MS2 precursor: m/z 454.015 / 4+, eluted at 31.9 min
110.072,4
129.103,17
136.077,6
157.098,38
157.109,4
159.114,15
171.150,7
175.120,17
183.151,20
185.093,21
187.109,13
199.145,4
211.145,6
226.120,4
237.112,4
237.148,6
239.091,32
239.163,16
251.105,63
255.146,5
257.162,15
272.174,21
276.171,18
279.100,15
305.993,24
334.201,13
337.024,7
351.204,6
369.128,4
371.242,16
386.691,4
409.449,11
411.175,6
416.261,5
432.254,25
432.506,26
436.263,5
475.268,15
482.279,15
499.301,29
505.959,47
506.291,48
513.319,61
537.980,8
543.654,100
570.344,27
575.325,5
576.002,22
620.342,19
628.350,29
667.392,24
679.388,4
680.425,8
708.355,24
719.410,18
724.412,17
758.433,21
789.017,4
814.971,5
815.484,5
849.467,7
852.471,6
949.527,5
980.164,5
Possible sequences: {"SPLAGRPGKPGAGPAQVPR": "very high, 99%"}
Modified residues: none
Elemental formula: C79H133N27O22
Theoretical neutral mass: 1812.0118 Da
Intensity explained: 55%
Bonds covered: 14 of 18
Protein: Protein Wiz (WIZ, O95785)
Location: 1314-1332
Protein's organism: Homo sapiens
Precursor neutral mass: 1812.031 Da
Order not shown by the fragments: G5-P7, G8-K9, G11-A12
Peak labels: 543.654 y17³⁺, 506.291 y16³⁺+i, 505.959 y16³⁺, 157.098 a2, 499.301 y4, 570.344 y5, 432.506 y18⁴⁺+i, 432.254 y18⁴⁺, 667.392 y6, 576.002 y18³⁺, 272.174 y2, 758.433 y16²⁺, 185.093 b2, 183.151 int(PL-CO), 175.120 y1, 724.412 y7, 371.242 y3, 475.268 y10²⁺, 482.279 y15³⁺, 334.201 y6²⁺, 852.471 y9, 211.145 int(PL), 351.204 b4-H2O, 949.527 y10, 814.971 y17²⁺, 255.146 y2-NH3, 679.388 b7, 157.109 y1-H2O, 226.120 int(PGA)

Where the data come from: This sample is of Homo sapiens origin. Fragmented by HCD.